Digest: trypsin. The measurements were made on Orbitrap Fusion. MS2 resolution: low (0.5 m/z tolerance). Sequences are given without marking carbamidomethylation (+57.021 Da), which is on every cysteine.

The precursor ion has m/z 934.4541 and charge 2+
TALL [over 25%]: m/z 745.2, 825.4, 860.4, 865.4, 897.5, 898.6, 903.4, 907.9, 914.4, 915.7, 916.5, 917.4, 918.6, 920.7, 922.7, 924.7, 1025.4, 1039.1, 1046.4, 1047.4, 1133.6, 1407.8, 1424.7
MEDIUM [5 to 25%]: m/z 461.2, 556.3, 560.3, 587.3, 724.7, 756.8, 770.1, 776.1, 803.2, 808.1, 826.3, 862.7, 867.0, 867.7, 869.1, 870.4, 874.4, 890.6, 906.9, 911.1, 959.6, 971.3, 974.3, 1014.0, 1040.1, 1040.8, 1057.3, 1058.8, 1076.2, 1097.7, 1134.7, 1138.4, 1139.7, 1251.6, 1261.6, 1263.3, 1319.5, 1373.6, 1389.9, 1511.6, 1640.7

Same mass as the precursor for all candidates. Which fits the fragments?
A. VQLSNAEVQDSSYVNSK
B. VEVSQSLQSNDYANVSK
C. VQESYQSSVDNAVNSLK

C = VQESYQSSVDNAVNSLK. Looking at matched b and y ions, we get 1 for A, 0 for B and 13 for C.

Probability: 99%
Assigned peaks:
- 461.2: y4
- 560.3: y5 +V
- 745.2: y7 +NA
- 860.4: y8 +D
- 959.6: y9 +V
- 1046.4: y10 +S
- 1133.6: y11 +S
- 1261.6: y12 +Q
- 1424.7: y13 +Y
- 1511.6: y14 +S
- 1640.7: y15 +E
- 1407.8: b13
- 1047.4: y10+i
- 1134.7: y11+i